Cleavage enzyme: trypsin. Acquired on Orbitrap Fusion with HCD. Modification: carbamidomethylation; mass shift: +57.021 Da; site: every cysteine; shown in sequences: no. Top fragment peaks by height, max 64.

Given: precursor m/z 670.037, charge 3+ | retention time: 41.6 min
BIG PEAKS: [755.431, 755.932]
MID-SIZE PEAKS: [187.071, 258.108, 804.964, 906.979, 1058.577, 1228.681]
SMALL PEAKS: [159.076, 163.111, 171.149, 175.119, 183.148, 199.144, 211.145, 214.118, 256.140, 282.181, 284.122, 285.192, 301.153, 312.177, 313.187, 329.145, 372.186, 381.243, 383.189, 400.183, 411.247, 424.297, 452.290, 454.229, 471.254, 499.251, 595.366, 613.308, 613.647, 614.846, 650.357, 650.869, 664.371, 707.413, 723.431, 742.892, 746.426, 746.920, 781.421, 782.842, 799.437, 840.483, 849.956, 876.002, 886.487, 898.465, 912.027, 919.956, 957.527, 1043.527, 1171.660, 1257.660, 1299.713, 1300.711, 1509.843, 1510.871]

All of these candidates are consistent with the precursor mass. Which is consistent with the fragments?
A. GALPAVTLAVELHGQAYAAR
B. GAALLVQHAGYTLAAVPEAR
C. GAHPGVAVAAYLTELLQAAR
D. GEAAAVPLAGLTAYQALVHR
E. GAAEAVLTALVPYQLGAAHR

Choice D (GEAAAVPLAGLTAYQALVHR).

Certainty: 99%
Identified fragments: y1 +R = 175.119 | y2 +H = 312.177 | y3 +V = 411.247 | y5 +AL = 595.366 | y6 +Q = 723.431 | y7 +Y = 886.487 | y8 +A = 957.527 | y9 +T = 1058.577 | y10 +L = 1171.660 | y11 +G = 1228.681 | y11++ = 614.846 | y12 +A = 1299.713 | y12++ = 650.357 | y14 +PL = 1509.843 | y14++ = 755.431 | y15++ +V = 804.964 | y16++ +A = 840.483 | y17++ +A = 876.002 | b2 +GE = 187.071 | b3 +A = 258.108 | b4 +A = 329.145 | b5 +A = 400.183 | b6 +V = 499.251 | y14-H2O++ = 746.426 | y14-NH3++ = 746.920 | a2 = 159.076 | a4 = 301.153 | a5 = 372.186 | a6 = 471.254 | internal-PL-CO = 183.148 | internal-PL = 211.145 | internal-AAA = 214.118 | internal-PLA = 282.181 | internal-QAL = 313.187 | internal-PLAGL = 452.290 | y14++ 13C = 755.932 | y12 13C = 1300.711